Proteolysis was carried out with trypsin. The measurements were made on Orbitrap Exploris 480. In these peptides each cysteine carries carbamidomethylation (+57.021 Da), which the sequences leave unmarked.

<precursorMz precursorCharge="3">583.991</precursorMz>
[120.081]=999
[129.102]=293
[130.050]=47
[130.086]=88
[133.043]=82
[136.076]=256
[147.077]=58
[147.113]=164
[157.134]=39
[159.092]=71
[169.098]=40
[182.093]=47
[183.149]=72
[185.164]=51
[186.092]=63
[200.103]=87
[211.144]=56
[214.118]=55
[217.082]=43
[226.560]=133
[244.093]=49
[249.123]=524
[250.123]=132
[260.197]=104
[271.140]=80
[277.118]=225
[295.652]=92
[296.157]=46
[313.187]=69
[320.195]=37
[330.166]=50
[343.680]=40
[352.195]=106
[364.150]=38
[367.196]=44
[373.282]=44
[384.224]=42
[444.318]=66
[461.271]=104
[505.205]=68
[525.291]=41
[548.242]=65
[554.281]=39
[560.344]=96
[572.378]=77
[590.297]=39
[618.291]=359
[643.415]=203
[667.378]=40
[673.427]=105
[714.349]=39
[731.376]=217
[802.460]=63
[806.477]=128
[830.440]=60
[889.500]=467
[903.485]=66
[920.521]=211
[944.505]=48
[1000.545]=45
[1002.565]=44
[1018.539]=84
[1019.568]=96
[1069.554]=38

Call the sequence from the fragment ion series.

Converting the precursor at m/z 583.991 (3+) to neutral mass gives 1748.951 Da.

y fragments, read from the C-terminus, starting with one water and one proton (19.018):
y1 147.113: +128.095 = K
y2 260.197: +113.084 = L/I
y3 373.282: +113.085 = L/I
y4 444.318: +71.036 = A
y5 572.378: +128.060 = Q
y6 643.415: +71.037 = A
y7 806.477: +163.062 = Y
y8 920.521: +114.044 = N
From the final y ion to the full peptide (MH+): 829.44 = residues left unassigned

b ladder from the N-terminus, baseline proton = 1.007:
b? 505.205: +504.198 = residues left unassigned
b? 618.291: +113.086 = L/I
b? 731.376: +113.085 = L/I
b? 830.440: +99.064 = V

From these steps alone: <504.198>LLVNYAQALLK. Each L may be isoleucine.

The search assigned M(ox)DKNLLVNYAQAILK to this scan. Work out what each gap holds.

The gap of 504.198 is M(ox)DKN, calculated 504.200.
Its calculated mass is 1748.949 Da, and the precursor gives 1748.951.

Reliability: high, 99%
Peak annotations: 129.10 y1-H2O; 130.09 y1-NH3; 136.08 Y immonium; 147.11 y1; 260.20 y2; 271.14 internal AQA; 313.19 internal QAI; 373.28 y3; 384.22 internal AQAI; 444.32 y4; 505.21 b4; 554.28 b9++; 572.38 y5; 590.30 a5; 618.29 b5; 643.42 y6; 667.38 b6-CH4SO; 714.35 b6-NH3; 731.38 b6; 806.48 y7; 830.44 b7; 920.52 y8; 1002.57 y9-NH3